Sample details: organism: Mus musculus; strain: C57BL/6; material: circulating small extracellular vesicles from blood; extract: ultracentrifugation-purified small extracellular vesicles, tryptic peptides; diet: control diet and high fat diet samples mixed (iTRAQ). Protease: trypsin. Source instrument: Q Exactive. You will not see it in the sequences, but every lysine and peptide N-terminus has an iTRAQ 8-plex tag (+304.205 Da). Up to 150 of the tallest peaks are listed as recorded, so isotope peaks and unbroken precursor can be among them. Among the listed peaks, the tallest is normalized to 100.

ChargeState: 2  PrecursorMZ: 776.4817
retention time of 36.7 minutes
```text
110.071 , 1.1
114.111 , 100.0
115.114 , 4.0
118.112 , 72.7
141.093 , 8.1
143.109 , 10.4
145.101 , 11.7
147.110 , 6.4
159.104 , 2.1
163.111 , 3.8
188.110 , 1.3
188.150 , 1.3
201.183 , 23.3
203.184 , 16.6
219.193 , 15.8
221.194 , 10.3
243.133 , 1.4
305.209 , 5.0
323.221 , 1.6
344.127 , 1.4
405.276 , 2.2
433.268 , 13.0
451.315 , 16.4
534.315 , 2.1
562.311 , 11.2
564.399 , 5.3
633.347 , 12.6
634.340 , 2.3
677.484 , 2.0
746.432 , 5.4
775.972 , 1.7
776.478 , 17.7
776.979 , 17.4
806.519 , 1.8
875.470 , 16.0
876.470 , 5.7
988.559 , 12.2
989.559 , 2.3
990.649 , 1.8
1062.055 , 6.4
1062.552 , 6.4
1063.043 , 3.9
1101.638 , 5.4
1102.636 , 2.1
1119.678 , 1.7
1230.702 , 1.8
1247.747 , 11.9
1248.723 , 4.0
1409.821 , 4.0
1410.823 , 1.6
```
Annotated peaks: 451.315 = y1 +K; 564.399 = y2 +I; 677.484 = y3 +L; 806.519 = y4 +E; 990.649 = y6 +AL; 1119.678 = y7 +E; 433.268 = b1 +Q; 562.311 = b2 +E; 633.347 = b3 +A; 746.432 = b4 +L; 875.470 = b5 +E; 988.559 = b6 +L; 1101.638 = b7 +I; 405.276 = a1; 534.315 = a2; 776.478 = p++; 243.133 = internal LE; 305.209 = cleaved tag; 114.111 = reporter; 115.114 = reporter; 118.112 = reporter; 776.979 = p++ isotope; 876.470 = b5 isotope; 989.559 = b6 isotope; 1102.636 = b7 isotope
Leading candidate: QEALELIK
ID confidence: 99%
Chemical formula: C56[13C]14H122N16[15N]2O20
Calculated monoisotopic mass: 1550.9493 Da
Intensity explained: 68%
Cleavages seen: 7 of 7
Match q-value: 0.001
Stretches of unproven order: none